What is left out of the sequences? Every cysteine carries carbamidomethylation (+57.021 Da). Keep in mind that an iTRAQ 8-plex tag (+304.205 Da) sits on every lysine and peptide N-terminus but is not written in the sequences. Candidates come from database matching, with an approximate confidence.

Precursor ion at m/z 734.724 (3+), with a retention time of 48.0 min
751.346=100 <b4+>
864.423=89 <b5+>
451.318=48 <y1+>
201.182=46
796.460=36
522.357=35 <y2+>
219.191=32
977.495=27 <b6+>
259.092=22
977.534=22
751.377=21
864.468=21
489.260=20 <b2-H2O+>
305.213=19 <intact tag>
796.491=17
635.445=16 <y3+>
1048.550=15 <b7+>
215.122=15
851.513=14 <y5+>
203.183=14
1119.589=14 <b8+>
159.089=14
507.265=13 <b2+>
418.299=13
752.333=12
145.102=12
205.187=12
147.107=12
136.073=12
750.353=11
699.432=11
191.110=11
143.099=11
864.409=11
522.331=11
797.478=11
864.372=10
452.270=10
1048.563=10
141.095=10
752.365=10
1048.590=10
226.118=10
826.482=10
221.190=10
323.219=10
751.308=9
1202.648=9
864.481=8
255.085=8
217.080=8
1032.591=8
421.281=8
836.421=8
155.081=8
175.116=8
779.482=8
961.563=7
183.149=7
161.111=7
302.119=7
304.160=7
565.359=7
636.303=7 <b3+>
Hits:
  SDEDIIAATMSELAK, 99%
Molecular formula: C80[13C]14H160N22[15N]2O33S
Explained intensity: 40%
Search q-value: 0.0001
Precursor neutral mass: 2201.150 Da
Order taken from the database: S1-D2, T9-M10, S11-E12

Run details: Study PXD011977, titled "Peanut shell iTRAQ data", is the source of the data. The biological source of the sample is Arachis hypogaea. Protease used: trypsin. Note that the instrument was TripleTOF 5600.